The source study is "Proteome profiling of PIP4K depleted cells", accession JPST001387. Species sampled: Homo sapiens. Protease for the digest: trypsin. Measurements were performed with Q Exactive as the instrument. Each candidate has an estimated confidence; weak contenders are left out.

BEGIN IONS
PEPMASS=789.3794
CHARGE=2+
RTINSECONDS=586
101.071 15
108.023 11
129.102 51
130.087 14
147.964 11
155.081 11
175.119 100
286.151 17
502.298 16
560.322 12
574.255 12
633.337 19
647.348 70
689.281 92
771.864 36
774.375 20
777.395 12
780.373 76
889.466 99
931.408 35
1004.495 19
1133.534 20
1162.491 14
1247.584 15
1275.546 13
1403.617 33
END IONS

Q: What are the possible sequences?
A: SSGGREDLESSGLQR
Certainty: very high

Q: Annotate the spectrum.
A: 101.071 imm. Q, 175.119 y1, 286.151 y2-NH3, 560.322 y5, 574.255 b6, 647.348 y6, 689.281 b7, 780.373 parent-H2O(2+), 889.466 y8, 931.408 b9, 1004.495 y9, 1133.534 y10, 1162.491 b12, 1403.617 b14